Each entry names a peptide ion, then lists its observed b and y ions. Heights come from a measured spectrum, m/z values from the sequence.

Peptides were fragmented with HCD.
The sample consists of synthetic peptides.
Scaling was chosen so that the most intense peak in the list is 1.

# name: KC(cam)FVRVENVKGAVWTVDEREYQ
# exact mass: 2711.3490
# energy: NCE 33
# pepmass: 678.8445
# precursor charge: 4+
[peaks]
147.076:0.29 (y1);289.133:0.10 (b2);310.140:0.03 (y2);346.189:0.02 (b5^2);436.201:0.02 (b3);439.908:0.02 (b11^3);460.245:0.03 (b7^2);463.587:0.05 (b12^3);469.714:0.02 (y7^2);496.610:0.08 (b13^3)
517.266:0.11 (b8^2);535.270:0.03 (b4);558.636:0.13 (b14^3);566.800:0.22 (b9^2);592.319:0.15 (b15^3);595.283:0.13 (y4);613.278:0.02 (y9^2);625.342:0.05 (b16^3);630.848:0.30 (b10^2);659.358:0.25 (b11^2)
663.684:0.07 (b17^3);691.371:0.02 (b5);694.877:0.44 (b12^2);724.326:0.58 (y5);744.411:0.46 (b13^2);759.726:0.02 (y19^3);801.746:0.14 (b20^3);808.748:0.02 (y20^3);837.451:0.11 (b14^2);839.353:1.00 (y6)
856.101:0.14 (b21^3);862.092:0.05 (y21^3);887.975:0.09 (b15^2);919.482:0.04 (b7);938.421:0.55 (y7);1033.525:0.05 (b8);1039.469:0.56 (y8);1132.593:0.13 (b9);1225.548:0.15 (y9)
//

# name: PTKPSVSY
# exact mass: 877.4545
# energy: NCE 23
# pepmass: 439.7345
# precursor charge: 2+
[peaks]
182.081:1.00 (y1);199.108:0.15 (b2);269.113:0.84 (y2);305.682:0.07 (b6^2);327.203:0.24 (b3);349.198:0.28 (b7^2);511.287:0.03 (b5);552.266:0.20 (y5);610.356:0.48 (b6);680.361:0.35 (y6)
697.388:0.41 (b7);781.409:0.51 (y7)
//

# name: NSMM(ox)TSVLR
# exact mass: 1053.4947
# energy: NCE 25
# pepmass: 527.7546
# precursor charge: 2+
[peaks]
175.119:0.19 (y1);202.082:0.42 (b2);288.203:0.15 (y2);333.123:0.29 (b3);361.697:0.15 (y6^2);387.271:0.06 (y3);427.217:0.54 (y7^2);470.733:0.41 (y8^2);474.303:0.31 (y4);480.158:0.06 (b4)
575.351:0.76 (y5);722.387:1.00 (y6);853.427:0.73 (y7);940.459:0.06 (y8)
//

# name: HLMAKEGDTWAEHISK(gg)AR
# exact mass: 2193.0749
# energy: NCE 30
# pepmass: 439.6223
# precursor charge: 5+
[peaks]
175.119:0.19 (y1);246.156:0.20 (y2);251.150:1.00 (b2);291.165:0.03 (b5^2);328.492:0.03 (b9^3);355.686:0.15 (b6^2);382.191:0.31 (b3);384.197:0.21 (b7^2);390.518:0.03 (b10^3);413.238:0.62 (y6^2)
441.711:0.44 (b8^2);453.228:0.45 (b4);477.759:0.14 (y7^2);488.294:0.10 (y3);492.234:0.28 (b9^2);502.898:0.14 (b13^3);513.278:0.68 (y8^2);575.326:0.75 (y4);581.323:0.12 (b5);585.274:0.03 (b10^2)
606.318:0.17 (y9^2);620.793:0.04 (b11^2);685.314:0.10 (b12^2);686.346:0.09 (y17^3);688.410:0.43 (y5);710.365:0.04 (b6);714.355:0.10 (y11^2);753.843:0.06 (b13^2);767.387:0.06 (b7);825.469:0.10 (y6)
882.414:0.03 (b8)
//

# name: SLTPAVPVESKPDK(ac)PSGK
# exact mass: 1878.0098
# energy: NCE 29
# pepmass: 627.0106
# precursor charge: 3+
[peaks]
147.113:0.02 (y1);201.123:0.40 (b2);204.134:0.02 (y2);302.171:0.17 (b3);385.706:0.05 (y7^2);388.219:0.10 (y4);493.269:0.04 (y9^2);557.791:0.03 (y10^2);558.325:0.09 (y5);607.325:0.03 (y11^2)
655.851:1.00 (y12^2);673.352:0.02 (y6);705.385:0.19 (y13^2);740.904:0.09 (y14^2);770.404:0.30 (y7);789.430:0.48 (y15^2);839.954:0.08 (y16^2);898.499:0.02 (y8);985.531:0.06 (y9);1114.574:0.05 (y10)
1213.642:0.02 (y11);1310.695:0.24 (y12)
//

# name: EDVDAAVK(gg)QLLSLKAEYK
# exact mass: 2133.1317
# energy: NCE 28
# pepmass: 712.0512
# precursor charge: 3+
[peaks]
147.113:0.13 (y1);245.077:0.53 (b2);310.176:0.40 (y2);344.145:0.09 (b3);419.737:0.10 (y7^2);439.219:0.03 (y3);459.172:0.08 (b4);476.279:0.07 (y8^2);510.256:0.12 (y4);530.209:0.05 (b5)
532.821:0.04 (y9^2);596.850:0.09 (y10^2);601.246:0.07 (b6);638.351:0.13 (y5);692.359:0.04 (b12^2);717.919:0.66 (y11^2);751.435:0.09 (y6);767.454:0.60 (y12^2);802.972:0.83 (y13^2);838.467:0.96 (y7)
848.467:0.04 (b15^2);896.004:1.00 (y15^2);912.989:0.04 (b16^2);942.453:0.02 (b8);945.538:0.42 (y16^2);951.551:0.27 (y8);1003.052:0.09 (y17^2);1064.635:0.12 (y9);1192.694:0.09 (y10)
//

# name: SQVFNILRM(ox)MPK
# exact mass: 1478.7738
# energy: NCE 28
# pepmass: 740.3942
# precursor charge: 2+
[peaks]
216.098:0.80 (b2);244.166:1.00 (y2);315.166:0.40 (b3);553.295:0.40 (b9^2);632.849:0.20 (y10^2);1165.622:0.20 (y9);1236.623:0.60 (b10)
//

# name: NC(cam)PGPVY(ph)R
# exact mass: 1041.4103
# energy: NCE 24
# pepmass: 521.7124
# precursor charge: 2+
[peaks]
275.081:0.41 (b2);307.639:0.01 (y4^2);372.134:0.01 (b3);384.676:0.36 (y6^2);418.149:0.01 (y2);429.155:0.01 (b4);464.691:0.11 (y7^2);614.270:0.07 (y4);671.291:0.07 (y5);768.344:1.00 (y6)
//

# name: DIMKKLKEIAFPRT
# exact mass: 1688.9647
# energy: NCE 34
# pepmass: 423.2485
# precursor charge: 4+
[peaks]
187.113:0.11 (y3^2);229.118:0.10 (b2);260.648:0.02 (y4^2);276.167:0.04 (y2);373.219:1.00 (y3);429.267:0.01 (b7^2);493.789:0.02 (b8^2);520.288:0.13 (y4);550.331:0.04 (b9^2);585.849:0.17 (b10^2)
591.325:0.03 (y5);601.866:0.01 (y10^2)
//

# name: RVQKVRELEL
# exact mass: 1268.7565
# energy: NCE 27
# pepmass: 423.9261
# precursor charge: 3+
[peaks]
132.102:0.18 (y1);256.177:0.03 (b2);306.203:0.01 (b5^2);384.235:0.04 (b3);448.775:0.12 (b7^2);505.317:0.23 (b8^2);512.330:0.03 (b4);569.838:1.00 (b9^2);659.372:0.03 (y5);758.441:0.02 (y6)
//

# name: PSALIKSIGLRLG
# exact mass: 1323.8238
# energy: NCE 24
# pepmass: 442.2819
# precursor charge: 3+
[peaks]
185.092:0.17 (b2);189.123:0.01 (y2);256.129:0.10 (b3);305.700:0.03 (b6^2);314.711:0.04 (y6^2);345.224:0.03 (y3);349.216:0.17 (b7^2);358.227:0.04 (y7^2);369.213:0.36 (b4);405.758:0.08 (b8^2)
422.274:0.15 (y8^2);458.309:0.07 (y4);478.816:0.10 (y9^2);482.297:0.22 (b5);515.330:0.73 (y5);535.358:0.11 (y10^2);570.877:0.47 (y11^2);610.392:0.07 (b6);614.393:1.00 (y12^2);628.414:0.18 (y6)
697.424:0.06 (b7);715.446:0.36 (y7);843.541:0.06 (y8);956.625:0.02 (y9)
//